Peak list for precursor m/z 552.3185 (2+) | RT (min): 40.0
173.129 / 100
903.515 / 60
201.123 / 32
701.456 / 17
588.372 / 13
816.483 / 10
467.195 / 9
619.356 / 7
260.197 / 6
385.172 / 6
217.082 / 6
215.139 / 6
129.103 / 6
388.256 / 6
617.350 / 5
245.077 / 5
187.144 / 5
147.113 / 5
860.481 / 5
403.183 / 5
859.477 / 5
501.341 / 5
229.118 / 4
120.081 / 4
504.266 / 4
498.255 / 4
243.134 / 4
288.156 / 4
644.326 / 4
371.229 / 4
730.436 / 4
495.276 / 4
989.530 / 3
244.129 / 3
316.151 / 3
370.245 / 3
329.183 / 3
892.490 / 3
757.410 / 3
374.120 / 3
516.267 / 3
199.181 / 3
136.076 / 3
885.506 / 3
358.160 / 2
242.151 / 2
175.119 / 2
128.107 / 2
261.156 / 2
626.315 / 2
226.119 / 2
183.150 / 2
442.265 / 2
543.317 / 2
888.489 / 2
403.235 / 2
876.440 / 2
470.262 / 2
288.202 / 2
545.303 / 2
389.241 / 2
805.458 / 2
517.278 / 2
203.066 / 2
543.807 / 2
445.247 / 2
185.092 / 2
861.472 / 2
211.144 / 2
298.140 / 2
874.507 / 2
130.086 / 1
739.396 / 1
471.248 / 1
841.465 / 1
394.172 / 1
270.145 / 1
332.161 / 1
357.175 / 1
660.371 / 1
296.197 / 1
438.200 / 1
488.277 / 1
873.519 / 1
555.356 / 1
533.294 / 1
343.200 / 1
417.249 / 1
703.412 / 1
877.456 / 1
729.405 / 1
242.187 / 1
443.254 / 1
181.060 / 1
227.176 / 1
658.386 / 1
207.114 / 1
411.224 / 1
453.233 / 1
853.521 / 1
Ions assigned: 147.113 -> y1 +K | 260.197 -> y2 +L | 388.256 -> y3 +Q | 501.341 -> y4 +L | 588.372 -> y5 +S | 701.456 -> y6 +L | 816.483 -> y7 +D | 903.515 -> y8 +S | 201.123 -> b2 +SI | 288.156 -> b3 +S | 403.183 -> b4 +D | 516.267 -> b5 +L | 129.103 -> y1-H2O | 130.086 -> y1-NH3 | 242.187 -> y2-H2O | 370.245 -> y3-H2O | 371.229 -> y3-NH3 | 885.506 -> y8-H2O | 443.254 -> y8-H2O++ | 270.145 -> b3-H2O | 385.172 -> b4-H2O | 498.255 -> b5-H2O | 173.129 -> a2 | 543.317 -> p-H2O++ | 543.807 -> p-NH3++ | 203.066 -> SD internal | 229.118 -> DL internal | 242.151 -> LQ internal | 298.140 -> ISD-H2O internal | 316.151 -> ISD internal | 329.183 -> SLQ internal | 442.265 -> LSLQ internal
Best match: SISDLSLQLK
Confidence in the match: 99%
PTMs: none
Elemental formula: C48H86N12O17
Intensity explained: 66%
Cleavages seen: 8 of 9

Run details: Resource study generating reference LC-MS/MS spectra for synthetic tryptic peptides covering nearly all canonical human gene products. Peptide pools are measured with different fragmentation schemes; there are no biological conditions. Experimental condition: run type: standard. Method used for fragmentation: HCD. Source: synthetic peptides.